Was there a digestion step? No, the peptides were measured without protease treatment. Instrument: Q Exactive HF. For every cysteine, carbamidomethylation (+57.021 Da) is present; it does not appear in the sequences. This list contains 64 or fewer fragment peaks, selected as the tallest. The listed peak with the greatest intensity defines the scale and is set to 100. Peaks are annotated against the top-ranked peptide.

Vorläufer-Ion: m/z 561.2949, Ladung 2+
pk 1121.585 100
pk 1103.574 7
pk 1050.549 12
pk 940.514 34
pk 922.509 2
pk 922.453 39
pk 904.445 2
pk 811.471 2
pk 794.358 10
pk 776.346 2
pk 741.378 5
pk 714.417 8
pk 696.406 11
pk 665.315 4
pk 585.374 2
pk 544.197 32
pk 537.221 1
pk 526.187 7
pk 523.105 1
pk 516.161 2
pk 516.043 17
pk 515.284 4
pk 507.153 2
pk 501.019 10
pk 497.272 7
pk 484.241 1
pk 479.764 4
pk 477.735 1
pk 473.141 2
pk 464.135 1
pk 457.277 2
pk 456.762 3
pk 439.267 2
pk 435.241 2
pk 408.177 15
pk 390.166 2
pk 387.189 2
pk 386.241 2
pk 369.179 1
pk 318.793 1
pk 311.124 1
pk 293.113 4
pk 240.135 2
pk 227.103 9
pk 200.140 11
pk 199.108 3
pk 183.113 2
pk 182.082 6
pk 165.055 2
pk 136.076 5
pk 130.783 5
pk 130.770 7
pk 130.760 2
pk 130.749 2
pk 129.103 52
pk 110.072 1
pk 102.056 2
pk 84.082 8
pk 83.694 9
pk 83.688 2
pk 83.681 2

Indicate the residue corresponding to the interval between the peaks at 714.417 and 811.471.
That is a gap of 97.054, so it matches proline (P) (residue mass 97.053).

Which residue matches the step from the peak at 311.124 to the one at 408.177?
Observed difference: 97.053. Matching residue: proline (P). Residue mass: 97.053.

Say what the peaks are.
y(1)+ +Y 182.08
y(2)+ +E 311.12
y(3)+ +P 408.18
y(4)+ +E 537.22
y(5)+ +K 665.32
y(6)+ +E 794.36
y(7)+ +K 922.45
y(8)+ +K 1050.55
b(2)+ +AK 200.14
b(4)+ +KE 457.28
b(5)+ +K 585.37
b(6)+ +E 714.42
b(7)+ +P 811.47
b(8)+ +E 940.51
y(2)-H2O+ 293.11
y(3)-H2O+ 390.17
y(6)-H2O+ 776.35
y(7)-H2O+ 904.45
b(2)-NH3+ 183.11
b(4)-H2O+ 439.27
b(6)-H2O+ 696.41
b(8)-H2O+ 922.51
precursor+ 1121.59
int EKE-H2O 369.18
int KKE 386.24
int EKE 387.19
int EKEP 484.24
int KEKE 515.28
imm K-NH3 84.08
imm E 102.06
imm Y 136.08

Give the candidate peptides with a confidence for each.
AKKEKEPEY
Match probability: 0.99
Competing matches: n/a

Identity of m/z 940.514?
Assignment for m/z 940.514: b(8)+, i.e. the first 8 residues (AKKEKEPE), charge 1+.

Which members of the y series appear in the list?
y1, y2, y3, y4, y5, y6, y7 and y8.